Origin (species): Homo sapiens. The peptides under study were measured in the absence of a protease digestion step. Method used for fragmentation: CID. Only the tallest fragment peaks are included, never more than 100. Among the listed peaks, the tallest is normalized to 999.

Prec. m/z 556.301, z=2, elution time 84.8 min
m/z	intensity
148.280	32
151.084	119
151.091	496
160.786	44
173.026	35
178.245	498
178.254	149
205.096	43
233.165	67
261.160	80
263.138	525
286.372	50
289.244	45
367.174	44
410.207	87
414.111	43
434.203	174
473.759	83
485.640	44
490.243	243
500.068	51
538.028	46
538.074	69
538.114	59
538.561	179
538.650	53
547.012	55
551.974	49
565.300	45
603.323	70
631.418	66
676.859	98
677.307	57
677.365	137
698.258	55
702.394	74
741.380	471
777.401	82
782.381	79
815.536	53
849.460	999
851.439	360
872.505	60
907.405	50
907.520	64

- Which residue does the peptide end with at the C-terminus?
  Phenylalanine, F.

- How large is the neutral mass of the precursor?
  1110.587 Da, from (m/z − 1.00728) × 2.

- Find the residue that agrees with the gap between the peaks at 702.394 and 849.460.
  The gap amounts to 147.066; the matching residue is phenylalanine (F) at residue mass 147.068.

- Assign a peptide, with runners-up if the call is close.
  FLGERVFPF
Estimated confidence: 0.99
Could also be: nothing close

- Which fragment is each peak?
  233.165 a2
261.160 b2
263.138 y2
410.207 y3
473.759 b8^2+
603.323 b5
702.394 b6
849.460 b7
851.439 y7

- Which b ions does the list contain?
  b2, b5, b6, b7 and b8.